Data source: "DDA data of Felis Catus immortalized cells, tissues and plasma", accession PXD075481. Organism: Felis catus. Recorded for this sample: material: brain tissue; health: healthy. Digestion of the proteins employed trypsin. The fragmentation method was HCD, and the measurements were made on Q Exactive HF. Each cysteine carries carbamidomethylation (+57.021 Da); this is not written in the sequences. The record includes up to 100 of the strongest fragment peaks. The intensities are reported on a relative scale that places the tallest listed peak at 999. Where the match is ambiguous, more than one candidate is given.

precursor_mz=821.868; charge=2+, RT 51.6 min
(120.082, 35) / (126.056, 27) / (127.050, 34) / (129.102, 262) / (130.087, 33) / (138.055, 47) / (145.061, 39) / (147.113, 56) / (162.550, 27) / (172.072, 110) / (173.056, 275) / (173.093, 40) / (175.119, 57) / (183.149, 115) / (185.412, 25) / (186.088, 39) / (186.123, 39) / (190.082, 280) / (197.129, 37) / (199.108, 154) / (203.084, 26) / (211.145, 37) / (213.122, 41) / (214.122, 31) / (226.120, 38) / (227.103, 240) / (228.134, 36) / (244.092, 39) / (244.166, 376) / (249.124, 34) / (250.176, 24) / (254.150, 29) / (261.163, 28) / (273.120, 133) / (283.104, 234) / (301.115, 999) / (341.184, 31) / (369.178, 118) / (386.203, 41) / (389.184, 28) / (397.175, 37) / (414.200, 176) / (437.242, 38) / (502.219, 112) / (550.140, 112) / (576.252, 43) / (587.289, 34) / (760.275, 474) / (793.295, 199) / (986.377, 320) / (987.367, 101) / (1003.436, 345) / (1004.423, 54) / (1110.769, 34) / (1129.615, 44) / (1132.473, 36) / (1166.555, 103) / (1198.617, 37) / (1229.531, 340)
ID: DGQLPEPIGCGCDPK
Probability: 0.99
Modifications: only the fixed ones; Molecular formula: C67H107N19O25S2; Calculated monoisotopic mass: 1641.7127 Da; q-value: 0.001; Protein match: Heparan sulfate proteoglycan 2 (HSPG2, A0ABI8AJX6); Taxon: Felis catus; Precursor neutral mass: 1641.721 Da; Order taken from the database: D1-G2, P7-I8, G9-D13
Fragment ions: {"129.102": "y1-H2O+", "130.087": "y1-NH3+", "145.061": "a2+", "147.113": "y1+", "173.056": "b2+", "183.149": "internal-LP-CO", "186.088": "internal-GQ", "199.108": "internal-PE-CO", "211.145": "internal-LP", "227.103": "internal-PE", "244.166": "y2+", "273.120": "a3+", "283.104": "b3-H2O+", "301.115": "b3+", "341.184": "y3-H2O+", "386.203": "a4+", "397.175": "b4-NH3+", "414.200": "b4+", "437.242": "internal-LPEP", "502.219": "y9++", "793.295": "y7+", "1003.436": "y9+", "1132.473": "y10+", "1229.531": "y11+"}